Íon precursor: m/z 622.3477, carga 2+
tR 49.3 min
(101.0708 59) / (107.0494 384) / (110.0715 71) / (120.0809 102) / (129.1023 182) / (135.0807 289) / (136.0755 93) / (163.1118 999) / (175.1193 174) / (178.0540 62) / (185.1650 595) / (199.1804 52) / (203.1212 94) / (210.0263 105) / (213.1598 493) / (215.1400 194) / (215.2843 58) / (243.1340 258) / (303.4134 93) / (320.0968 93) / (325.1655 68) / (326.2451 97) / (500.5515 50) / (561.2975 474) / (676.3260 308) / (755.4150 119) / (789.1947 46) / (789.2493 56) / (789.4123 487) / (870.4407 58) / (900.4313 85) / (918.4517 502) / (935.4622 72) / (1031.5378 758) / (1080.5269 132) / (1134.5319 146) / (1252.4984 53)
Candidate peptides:
#1 LVLELDGETVR 0.99
Mods: none
Calculated mass: 1242.6820 Da
Mass error: -0.9 ppm
Intensity explained: 55%
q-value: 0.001
Precursor neutral mass: 1242.681 Da
Annotation: 175.12 y1; 185.17 a2; 213.16 b2; 215.14 internal-LE-28; 243.13 internal-LE; 326.25 b3; 561.30 y5; 676.33 y6; 789.41 y7; 918.45 y8; 1031.54 y9

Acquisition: Enzyme used for proteolysis: trypsin. MS instrument: Q Exactive | fragmentation: HCD.